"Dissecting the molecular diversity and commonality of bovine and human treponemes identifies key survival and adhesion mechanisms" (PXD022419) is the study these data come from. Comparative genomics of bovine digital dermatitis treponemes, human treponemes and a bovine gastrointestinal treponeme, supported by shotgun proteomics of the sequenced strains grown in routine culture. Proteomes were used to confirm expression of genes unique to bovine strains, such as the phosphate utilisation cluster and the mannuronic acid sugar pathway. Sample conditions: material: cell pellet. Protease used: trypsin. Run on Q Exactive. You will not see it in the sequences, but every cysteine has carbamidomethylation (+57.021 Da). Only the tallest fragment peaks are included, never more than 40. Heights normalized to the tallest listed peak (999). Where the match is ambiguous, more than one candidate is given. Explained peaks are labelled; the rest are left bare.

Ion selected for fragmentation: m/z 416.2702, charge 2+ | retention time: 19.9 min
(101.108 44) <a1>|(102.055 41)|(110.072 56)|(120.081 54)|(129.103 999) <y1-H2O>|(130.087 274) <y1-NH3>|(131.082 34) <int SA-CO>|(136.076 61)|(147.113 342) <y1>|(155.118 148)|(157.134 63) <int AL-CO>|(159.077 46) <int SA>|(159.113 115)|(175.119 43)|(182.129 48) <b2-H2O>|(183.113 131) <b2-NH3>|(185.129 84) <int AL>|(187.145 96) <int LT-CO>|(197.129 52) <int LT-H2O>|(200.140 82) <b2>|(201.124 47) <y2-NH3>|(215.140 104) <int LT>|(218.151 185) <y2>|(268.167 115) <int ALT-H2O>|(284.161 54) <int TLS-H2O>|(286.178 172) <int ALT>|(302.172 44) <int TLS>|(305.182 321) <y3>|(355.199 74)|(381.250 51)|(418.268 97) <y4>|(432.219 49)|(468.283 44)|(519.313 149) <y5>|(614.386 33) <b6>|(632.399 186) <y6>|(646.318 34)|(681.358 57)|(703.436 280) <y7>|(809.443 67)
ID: KALTLSAK - 0.99
Modified residues: none
Monoisotopic mass: 830.5226 Da
Explained intensity: 82%
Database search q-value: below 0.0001
Protein: ABC transporter, substrate-binding protein, thiB family (FUT82_04110, A0A0B7GV61)
Measured neutral mass: 830.526 Da
Order taken from the database: none